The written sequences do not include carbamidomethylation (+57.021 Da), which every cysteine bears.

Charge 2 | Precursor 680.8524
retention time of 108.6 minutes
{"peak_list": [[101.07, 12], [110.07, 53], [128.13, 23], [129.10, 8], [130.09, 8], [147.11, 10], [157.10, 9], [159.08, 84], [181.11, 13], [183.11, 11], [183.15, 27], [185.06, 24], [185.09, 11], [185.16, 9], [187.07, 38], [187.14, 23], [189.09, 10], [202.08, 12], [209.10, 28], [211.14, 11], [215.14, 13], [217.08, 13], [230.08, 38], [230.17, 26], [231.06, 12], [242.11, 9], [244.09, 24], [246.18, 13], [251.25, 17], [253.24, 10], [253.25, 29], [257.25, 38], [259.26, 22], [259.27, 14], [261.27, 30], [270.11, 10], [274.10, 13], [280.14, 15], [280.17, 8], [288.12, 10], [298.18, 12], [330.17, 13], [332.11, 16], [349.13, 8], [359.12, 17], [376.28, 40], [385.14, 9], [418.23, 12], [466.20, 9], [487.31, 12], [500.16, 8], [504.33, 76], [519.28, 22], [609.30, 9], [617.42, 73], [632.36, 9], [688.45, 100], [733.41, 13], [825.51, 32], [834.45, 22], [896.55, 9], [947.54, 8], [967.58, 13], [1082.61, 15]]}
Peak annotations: y1 +K (147.11), y2 +V (246.18), y4 +GD (418.23), y5 +T (519.28), y6 +I (632.36), y7 +T (733.41), y8 +T (834.45), y9 +I (947.54), b2 +DN (230.08), y1-H2O (129.10), y1-NH3 (130.09), a2 (202.08)
Likeliest peptide: DNSPITTITGDVK - probable, 90%
Modified residues: none; Theoretical neutral mass: 1359.6882 Da; Precursor mass error: +1.5 ppm; Bond coverage: 9 of 12; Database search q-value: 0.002; Species: Mytilus galloprovincialis; Precursor neutral mass: 1359.690 Da

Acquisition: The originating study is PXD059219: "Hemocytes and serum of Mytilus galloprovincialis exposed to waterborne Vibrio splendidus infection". The biological source of the sample is Mytilus galloprovincialis. Mediterranean mussels were challenged with waterborne Vibrio splendidus for 24 hours and hemolymph proteomes were compared with unchallenged controls. Hemocytes and serum were analysed separately, each as a TMT 10-plex of 5 control and 5 infected pools, fractionated into 8 high-pH fractions. Hemolymph pools centrifuged into hemocytes and serum; urea/thiourea/CHAPS lysis, acetone precipitation, TCEP/IAA, trypsin digestion; TMT-10plex labelling (5 control, 5 infected), high-pH reversed-phase fractionation into 8 fractions; nanoLC-MS/MS on LTQ-Orbitrap Elite. Conditions of this sample: run type: fraction series; material: hemocytes; tmt mix: 5 control and 5 Vibrio splendidus infected pools; fraction: high pH fraction 1. The digesting enzyme was trypsin. The spectra were recorded on LTQ Orbitrap Elite.